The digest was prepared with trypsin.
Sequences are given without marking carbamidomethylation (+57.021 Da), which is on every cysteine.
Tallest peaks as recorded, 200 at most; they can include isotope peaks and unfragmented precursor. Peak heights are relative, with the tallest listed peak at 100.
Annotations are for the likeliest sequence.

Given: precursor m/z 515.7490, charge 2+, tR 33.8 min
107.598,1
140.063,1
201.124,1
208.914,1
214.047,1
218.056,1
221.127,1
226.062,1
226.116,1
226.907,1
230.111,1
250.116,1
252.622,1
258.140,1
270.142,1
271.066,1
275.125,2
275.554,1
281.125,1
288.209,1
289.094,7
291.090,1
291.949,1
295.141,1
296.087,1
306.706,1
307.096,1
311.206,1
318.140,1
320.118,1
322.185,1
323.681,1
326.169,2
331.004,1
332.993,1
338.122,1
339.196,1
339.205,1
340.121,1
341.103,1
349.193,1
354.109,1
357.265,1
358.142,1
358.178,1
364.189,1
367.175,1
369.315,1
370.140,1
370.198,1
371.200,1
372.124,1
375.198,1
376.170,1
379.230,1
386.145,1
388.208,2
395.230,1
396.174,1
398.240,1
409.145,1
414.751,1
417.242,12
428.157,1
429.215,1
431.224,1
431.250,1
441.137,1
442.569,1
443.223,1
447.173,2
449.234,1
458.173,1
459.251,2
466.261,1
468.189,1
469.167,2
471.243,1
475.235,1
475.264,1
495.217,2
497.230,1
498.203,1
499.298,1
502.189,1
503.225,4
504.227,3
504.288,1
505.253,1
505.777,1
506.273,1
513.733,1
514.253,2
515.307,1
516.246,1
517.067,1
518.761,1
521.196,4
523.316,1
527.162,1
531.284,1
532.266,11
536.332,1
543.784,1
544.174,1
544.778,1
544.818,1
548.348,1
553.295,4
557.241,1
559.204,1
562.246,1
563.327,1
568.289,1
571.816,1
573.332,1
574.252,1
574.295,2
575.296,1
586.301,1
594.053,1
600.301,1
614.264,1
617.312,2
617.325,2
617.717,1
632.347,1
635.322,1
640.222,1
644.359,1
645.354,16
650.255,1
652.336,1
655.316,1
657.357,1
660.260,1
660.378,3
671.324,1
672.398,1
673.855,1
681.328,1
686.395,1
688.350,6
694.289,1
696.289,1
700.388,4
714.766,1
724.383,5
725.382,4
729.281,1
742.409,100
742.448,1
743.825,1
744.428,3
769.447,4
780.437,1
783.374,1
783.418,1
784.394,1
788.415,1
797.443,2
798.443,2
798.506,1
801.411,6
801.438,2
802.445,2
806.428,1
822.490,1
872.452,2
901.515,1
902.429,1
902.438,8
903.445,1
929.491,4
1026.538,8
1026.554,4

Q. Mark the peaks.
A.
417.242	y3 +LER
532.266	y4 +D
645.354	y5 +L
742.409	y6 +P
902.438	y7 +C
289.094	b3 +AGC
386.145	b4 +P
614.264	b6 +LD
724.383	y6-H2O
218.056	int GC
326.169	int PLD
471.243	int LDLE
725.382	y6-H2O iso1
903.445	y7 iso1

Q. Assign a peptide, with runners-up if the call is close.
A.
1) AGCPLDLER: 99%

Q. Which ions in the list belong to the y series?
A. y3, y4, y5, y6 and y7.